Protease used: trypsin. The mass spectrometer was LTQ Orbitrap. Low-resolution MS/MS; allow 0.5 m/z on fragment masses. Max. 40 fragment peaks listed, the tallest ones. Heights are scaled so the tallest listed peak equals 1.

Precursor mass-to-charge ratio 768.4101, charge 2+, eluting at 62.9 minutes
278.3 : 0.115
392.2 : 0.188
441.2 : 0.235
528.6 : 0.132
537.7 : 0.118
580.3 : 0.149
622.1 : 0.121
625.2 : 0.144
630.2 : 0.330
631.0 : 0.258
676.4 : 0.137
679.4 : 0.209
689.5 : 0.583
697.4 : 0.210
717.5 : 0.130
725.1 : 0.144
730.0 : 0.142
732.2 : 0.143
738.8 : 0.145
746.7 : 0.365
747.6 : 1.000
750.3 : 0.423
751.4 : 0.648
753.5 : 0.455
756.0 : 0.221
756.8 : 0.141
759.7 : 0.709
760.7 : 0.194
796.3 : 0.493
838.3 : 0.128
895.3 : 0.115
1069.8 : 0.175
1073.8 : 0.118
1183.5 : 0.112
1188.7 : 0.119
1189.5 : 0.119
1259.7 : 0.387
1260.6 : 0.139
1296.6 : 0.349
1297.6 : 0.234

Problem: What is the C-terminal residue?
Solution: K, that is, lysine.

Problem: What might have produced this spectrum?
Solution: YIADQLDHLNISK[Label:13C(6)] (confident, 99%)

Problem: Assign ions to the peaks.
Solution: y9++ = 537.7 | y5+ = 580.3 | y11++ = 630.2 | y6+ = 717.5 | prec-H2O++ = 759.7 | y9+ = 1073.8 | b10+ = 1183.5 | y10+ = 1188.7 | y11+ = 1259.7 | y11+ iso1 = 1260.6 | b11+ = 1296.6 | b11+ iso1 = 1297.6

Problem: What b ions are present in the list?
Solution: b10 and b11.

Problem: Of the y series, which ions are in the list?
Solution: y5, y6, y9, y10 and y11.